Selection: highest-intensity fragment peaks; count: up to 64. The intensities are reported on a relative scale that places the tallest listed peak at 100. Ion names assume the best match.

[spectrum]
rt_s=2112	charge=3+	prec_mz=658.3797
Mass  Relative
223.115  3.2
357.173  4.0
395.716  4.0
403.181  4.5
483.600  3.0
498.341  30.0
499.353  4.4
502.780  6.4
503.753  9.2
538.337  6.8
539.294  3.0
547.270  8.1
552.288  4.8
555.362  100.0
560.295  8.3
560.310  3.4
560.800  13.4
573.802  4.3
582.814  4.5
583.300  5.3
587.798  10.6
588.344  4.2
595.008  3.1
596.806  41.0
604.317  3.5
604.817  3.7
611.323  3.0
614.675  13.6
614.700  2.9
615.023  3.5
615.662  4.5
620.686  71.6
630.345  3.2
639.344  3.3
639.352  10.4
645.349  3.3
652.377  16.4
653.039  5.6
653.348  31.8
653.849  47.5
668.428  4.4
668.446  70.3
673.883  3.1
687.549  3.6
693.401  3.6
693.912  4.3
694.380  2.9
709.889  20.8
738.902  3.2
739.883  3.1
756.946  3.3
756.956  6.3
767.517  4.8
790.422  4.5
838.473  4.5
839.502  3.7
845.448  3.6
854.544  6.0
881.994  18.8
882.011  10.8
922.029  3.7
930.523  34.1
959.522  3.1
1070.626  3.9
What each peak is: [(555.362, "y5"), (620.686, "y16+++"), (668.446, "y6"), (653.849, "b11++ isotope"), (930.523, "y16++"), (653.348, "b11++"), (498.341, "y4"), (709.889, "b12++"), (881.994, "y15++"), (652.377, "prec-H2O+++"), (560.295, "b9++"), (538.337, "y5-NH3"), (502.780, "b8++"), (854.544, "y8"), (767.517, "y7"), (790.422, "int. PSYKWK"), (838.473, "y14++"), (403.181, "int. TDSV"), (1070.626, "y10"), (756.946, "y13++")]
Matches:
#1 IPSYKWKTDSVIGPIRL: 0.99
Modifications: none
Molecular formula: C93H149N23O24
Monoisotopic mass: 1972.1146 Da
Share of listed intensity explained: 66%
Bond coverage: 11 of 16
From protein: CUB and zona pellucida-like domain-containing protein 1 (Cuzd1, P70412)
Location: 524-540
Protein's organism: Mus musculus

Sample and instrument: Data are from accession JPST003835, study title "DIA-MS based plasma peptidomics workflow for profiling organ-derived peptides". Source organism: Mus musculus. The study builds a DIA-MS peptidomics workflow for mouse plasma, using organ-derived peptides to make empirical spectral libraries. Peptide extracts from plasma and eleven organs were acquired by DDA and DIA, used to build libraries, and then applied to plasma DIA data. Endogenous peptide extraction from mouse plasma (6 µL equivalent) and organs (400 µg equivalent); timsTOF HT LC-MS with DDA and DIA acquisition; some liver DDA runs compare precursor charge ranges 1-5 and 2-5. Sample details: material: pancreas; extract: endogenous peptide extract. The peptides went into the measurement without being digested by a protease. MS/MS acquired on timsTOF HT.